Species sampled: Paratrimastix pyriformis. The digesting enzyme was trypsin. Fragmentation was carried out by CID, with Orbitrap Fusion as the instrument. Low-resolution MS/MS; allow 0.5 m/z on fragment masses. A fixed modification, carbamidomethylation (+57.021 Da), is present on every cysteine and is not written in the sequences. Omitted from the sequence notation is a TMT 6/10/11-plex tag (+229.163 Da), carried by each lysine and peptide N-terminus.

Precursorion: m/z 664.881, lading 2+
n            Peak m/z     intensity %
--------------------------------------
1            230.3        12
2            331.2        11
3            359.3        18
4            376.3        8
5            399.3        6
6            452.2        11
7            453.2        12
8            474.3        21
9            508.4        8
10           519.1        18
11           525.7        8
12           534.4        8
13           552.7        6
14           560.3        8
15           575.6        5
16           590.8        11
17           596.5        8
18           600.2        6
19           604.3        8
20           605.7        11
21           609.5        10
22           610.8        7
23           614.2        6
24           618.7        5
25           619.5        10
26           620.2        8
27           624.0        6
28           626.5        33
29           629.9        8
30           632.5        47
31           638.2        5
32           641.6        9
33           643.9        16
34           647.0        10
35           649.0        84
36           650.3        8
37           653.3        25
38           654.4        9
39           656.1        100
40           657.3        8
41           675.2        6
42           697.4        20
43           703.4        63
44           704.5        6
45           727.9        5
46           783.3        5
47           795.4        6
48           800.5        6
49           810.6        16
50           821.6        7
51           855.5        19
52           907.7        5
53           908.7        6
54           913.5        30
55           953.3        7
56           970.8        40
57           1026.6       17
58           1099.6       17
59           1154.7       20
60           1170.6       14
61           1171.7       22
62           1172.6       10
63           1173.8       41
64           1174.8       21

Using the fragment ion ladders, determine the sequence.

The neutral mass calculated from the precursor m/z 664.881 and charge 2+ is 1327.747 Da.

Reading the y ions from the C-terminus, with water plus a proton (19.018) as the start:
y? 626.5: +607.5 = unidentified residues
y? 697.4: +70.9 = A
y? 810.6: +113.2 = L/I
y? 970.8: +160.2 = C(+57.02)
Beyond the last y ion, up to the whole peptide (MH+): 358.0 = E with the terminal +229.16

In the b series, reading runs from the N-terminus and begins at a proton (1.007):
b1 359.3: +358.3 = E with the terminal +229.16
b3 632.5: +273.2 = a mass that would fit C(+57.02) + L/I, or S + W
b4 703.4: +70.9 = A
b5 800.5: +97.1 = P
b6 913.5: +113.0 = L/I
b7 1026.6: +113.1 = L/I
b8 1154.7: +128.1 = Q
The whole peptide (MH+ - H2O) lies 156.0 above the last b ion, matching R

The peptide comes out as ECLAPLLQR, calculated mass 1327.748 Da. These steps cannot tell L from I.

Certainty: high
Interpreted peaks: p-H2O^2 656.1; b4 703.4; b3 632.5; y8 970.8; y5 626.5; b6 913.5; b8 1154.7; y6 697.4; b1 359.3; b7 1026.6; y7 810.6; a1 331.2; y5-NH3 609.5; a3 604.3; b4+i 704.5; y3-NH3 399.3; b3-H2O 614.2; b5 800.5